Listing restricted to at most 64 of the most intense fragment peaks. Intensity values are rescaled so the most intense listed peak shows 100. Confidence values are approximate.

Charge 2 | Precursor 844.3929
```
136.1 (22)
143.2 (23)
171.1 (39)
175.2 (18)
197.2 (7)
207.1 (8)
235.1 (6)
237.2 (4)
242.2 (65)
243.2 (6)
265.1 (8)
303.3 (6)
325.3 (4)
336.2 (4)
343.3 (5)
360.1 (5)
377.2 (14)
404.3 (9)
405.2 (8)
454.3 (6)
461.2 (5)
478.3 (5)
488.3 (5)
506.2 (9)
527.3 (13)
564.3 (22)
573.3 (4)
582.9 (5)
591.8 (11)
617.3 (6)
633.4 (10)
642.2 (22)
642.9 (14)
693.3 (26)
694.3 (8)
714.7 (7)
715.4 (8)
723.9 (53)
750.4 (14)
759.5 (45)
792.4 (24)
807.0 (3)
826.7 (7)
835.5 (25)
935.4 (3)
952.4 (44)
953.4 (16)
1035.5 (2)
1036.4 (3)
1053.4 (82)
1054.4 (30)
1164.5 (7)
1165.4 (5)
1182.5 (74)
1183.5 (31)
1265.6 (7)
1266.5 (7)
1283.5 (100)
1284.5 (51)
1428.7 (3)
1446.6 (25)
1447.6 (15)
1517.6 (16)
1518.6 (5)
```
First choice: GLAYTETC[Carbamidomethyl]VEC[Carbamidomethyl]TKR, probability 99%
Mods: carbamidomethylation on C8 and carbamidomethylation on C11; Elemental formula: C69H114N20O25S2; Precursor error: +0.4 ppm; Backbone bonds with an ion: 12 of 13; Protein: Vitellogenin 2 (vtg2, Q1MTC4); Residues: 197-210
What each peak is:
1283.5 → y10
1053.4 → y8
1182.5 → y9
242.2 → b3
723.9 → y11++
759.5 → y12++
952.4 → y7
171.1 → b2
1183.5 → y9 13C
1054.4 → y8 13C
693.3 → y5
1446.6 → y11
835.5 → precursor-H2O++
792.4 → y6
143.2 → a2
136.1 → immonium Y
564.3 → y4
642.2 → y10++
175.2 → y1
1517.6 → y12
953.4 → y7 13C
1447.6 → y11 13C
750.4 → y12-H2O++
377.2 → a4
527.3 → y8++
591.8 → y9++
633.4 → y10-H2O++
404.3 → y3
506.2 → b5
694.3 → y5 13C
405.2 → b4
1164.5 → y9-H2O
1265.6 → y10-H2O
617.3 → b6-H2O
303.3 → y2
478.3 → a5
1518.6 → y12 13C
488.3 → b5-H2O
935.4 → y7-NH3
807.0 → y13-H2O++
1036.4 → y8-NH3
1428.7 → y11-H2O
1035.5 → y8-H2O

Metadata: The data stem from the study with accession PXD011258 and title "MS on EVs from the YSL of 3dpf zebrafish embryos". The origin of the sample is Danio rerio. Experimental condition: material: extracellular vesicles. Proteins were cut into peptides with trypsin. MS instrument: LTQ Orbitrap | fragmentation: HCD. Fragments were measured at unit resolution, so match them within 0.5 m/z.